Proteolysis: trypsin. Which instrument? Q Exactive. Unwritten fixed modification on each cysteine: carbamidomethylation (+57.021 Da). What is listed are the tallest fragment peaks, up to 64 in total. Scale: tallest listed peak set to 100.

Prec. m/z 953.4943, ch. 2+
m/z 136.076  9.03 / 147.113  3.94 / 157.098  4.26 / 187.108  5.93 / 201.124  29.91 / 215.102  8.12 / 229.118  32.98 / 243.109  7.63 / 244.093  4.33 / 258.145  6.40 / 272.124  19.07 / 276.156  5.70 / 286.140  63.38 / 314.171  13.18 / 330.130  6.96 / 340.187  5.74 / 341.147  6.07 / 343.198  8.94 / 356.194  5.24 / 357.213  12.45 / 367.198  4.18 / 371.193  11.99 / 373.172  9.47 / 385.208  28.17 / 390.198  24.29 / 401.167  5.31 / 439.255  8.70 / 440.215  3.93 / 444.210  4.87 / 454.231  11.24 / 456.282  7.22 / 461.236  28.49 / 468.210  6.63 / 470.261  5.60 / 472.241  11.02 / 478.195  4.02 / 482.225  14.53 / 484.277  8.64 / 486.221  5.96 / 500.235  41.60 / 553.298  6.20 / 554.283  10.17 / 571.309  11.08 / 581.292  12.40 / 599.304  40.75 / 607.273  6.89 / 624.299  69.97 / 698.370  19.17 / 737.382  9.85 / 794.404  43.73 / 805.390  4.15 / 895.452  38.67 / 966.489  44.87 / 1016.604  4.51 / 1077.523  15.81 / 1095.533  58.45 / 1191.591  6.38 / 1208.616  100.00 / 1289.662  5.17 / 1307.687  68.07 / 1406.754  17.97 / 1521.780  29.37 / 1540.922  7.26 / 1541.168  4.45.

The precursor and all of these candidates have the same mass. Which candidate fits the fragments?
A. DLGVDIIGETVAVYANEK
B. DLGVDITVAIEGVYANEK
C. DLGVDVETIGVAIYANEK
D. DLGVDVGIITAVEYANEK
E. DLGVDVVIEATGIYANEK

DLGVDVVIEATGIYANEK, choice E.

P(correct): 99%
Annotation: 147.113 [y1]; 276.156 [y2]; 390.198 [y3]; 461.236 [y4]; 624.299 [y5]; 737.382 [y6]; 794.404 [y7]; 895.452 [y8]; 966.489 [y9]; 1095.533 [y10]; 1208.616 [y11]; 1307.687 [y12]; 1406.754 [y13]; 1521.780 [y14]; 229.118 [b2]; 286.140 [b3]; 385.208 [b4]; 500.235 [b5]; 599.304 [b6]; 698.370 [b7]; 373.172 [y3-NH3]; 444.210 [y4-NH3]; 607.273 [y5-NH3]; 1077.523 [y10-H2O]; 1191.591 [y11-NH3]; 1289.662 [y12-H2O]; 367.198 [b4-H2O]; 482.225 [b5-H2O]; 581.292 [b6-H2O]; 201.124 [a2]; 258.145 [a3]; 357.213 [a4]; 472.241 [a5]; 571.309 [a6]; 157.098 [int GV]; 187.108 [int VD-CO]; 215.102 [int VD]; 244.093 [int NE]; 272.124 [int GVD]; 314.171 [int VDV]; 343.198 [int ATGI]; 371.193 [int GVDV]; 478.195 [int YANE]; 136.076 [Y immonium]